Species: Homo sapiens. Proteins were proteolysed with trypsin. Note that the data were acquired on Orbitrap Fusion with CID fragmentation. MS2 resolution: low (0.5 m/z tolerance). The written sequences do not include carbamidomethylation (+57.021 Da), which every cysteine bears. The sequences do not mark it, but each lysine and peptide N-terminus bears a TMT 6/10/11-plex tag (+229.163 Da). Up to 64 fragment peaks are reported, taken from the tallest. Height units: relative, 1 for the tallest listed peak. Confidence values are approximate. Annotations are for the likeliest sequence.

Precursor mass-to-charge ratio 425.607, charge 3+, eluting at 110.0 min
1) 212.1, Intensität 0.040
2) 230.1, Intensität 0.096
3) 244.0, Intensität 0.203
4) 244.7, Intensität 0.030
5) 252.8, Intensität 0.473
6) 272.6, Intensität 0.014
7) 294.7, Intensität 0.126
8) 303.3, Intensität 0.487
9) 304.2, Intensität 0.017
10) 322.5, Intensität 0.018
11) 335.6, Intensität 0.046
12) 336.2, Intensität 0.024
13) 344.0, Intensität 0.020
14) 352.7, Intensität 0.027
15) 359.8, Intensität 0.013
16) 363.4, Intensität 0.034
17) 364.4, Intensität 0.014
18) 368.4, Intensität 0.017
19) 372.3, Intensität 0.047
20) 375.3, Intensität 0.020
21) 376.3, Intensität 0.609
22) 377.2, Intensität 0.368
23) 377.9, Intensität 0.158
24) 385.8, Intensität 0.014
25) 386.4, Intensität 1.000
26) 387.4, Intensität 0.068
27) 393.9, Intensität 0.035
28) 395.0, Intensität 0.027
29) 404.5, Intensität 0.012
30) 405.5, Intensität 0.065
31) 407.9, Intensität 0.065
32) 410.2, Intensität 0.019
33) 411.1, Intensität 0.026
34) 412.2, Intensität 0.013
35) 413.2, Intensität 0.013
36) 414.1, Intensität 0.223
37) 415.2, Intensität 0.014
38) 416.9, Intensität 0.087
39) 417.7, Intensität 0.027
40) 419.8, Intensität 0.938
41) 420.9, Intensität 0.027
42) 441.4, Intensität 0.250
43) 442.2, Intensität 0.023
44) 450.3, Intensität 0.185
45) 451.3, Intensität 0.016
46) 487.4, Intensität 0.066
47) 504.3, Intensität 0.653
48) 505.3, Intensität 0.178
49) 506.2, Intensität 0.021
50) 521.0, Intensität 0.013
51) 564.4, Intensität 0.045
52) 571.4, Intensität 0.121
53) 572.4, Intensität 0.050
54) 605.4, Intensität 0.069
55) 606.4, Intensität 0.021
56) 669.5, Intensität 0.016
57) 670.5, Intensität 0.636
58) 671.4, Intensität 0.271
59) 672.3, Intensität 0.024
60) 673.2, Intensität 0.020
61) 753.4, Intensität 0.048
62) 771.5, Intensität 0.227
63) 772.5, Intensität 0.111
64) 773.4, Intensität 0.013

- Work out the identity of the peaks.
  376.3 = y1 +K; 504.3 = y2 +Q; 252.8 = y2++; 605.4 = y3 +T; 303.3 = y3++; 352.7 = y4++ +V; 571.4 = b3 +LLD; 670.5 = b4 +V; 771.5 = b5 +T; 386.4 = b5++; 450.3 = b6++ +Q; 487.4 = y2-NH3; 441.4 = b6-H2O++; 419.8 = prec-H2O+++; 505.3 = y2 M+1; 572.4 = b3 M+1; 606.4 = y3 M+1; 671.4 = b4 M+1; 772.5 = b5 M+1

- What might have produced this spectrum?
  #1 LLDVTQK: 95%

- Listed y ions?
  y1, y2, y3 and y4.

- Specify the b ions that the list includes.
  b3, b4, b5 and b6.

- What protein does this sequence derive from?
  Uveal autoantigen with coiled-coil domains and ankyrin repeats (UACA, Q9BZF9), residues 768 to 774.